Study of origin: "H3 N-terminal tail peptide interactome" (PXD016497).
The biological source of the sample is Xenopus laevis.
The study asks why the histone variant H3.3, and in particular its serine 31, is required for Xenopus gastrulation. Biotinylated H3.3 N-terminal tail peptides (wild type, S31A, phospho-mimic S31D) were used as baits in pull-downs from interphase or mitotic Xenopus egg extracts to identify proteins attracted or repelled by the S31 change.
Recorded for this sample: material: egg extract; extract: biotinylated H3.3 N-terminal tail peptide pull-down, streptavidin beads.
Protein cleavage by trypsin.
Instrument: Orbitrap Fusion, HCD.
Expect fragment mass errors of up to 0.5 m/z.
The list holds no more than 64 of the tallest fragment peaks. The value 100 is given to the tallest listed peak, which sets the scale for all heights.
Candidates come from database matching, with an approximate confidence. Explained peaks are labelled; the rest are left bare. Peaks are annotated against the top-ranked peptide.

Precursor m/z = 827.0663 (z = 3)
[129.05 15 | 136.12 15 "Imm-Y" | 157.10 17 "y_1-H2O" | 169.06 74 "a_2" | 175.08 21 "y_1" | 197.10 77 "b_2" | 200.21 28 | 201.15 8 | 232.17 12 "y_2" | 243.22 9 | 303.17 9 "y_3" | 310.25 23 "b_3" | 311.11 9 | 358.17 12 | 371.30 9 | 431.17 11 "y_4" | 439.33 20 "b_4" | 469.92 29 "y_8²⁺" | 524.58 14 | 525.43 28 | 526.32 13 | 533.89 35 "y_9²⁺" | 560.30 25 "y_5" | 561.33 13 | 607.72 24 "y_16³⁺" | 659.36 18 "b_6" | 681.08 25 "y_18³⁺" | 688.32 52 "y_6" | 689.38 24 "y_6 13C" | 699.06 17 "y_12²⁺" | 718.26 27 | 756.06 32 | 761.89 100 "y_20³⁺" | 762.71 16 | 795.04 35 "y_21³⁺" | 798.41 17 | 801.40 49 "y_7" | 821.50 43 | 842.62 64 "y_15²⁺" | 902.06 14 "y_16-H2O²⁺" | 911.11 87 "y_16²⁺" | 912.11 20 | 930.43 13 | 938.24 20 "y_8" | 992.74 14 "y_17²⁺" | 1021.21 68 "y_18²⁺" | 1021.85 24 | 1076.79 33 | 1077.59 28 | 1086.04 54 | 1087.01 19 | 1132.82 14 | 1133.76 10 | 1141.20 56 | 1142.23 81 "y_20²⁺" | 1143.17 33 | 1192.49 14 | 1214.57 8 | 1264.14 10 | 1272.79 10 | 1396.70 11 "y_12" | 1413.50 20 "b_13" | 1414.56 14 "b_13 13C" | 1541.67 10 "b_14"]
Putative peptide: PVIEGYHGDDQSDQHLKEQAGR
Match probability: 90%
Mods: none; Chemical formula: C104H159N33O38; Precursor error: +10.0 ppm; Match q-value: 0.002; Peptide ends: one end was not made by the enzyme; Residues whose order the peaks leave open: G8-D10, Q11-D13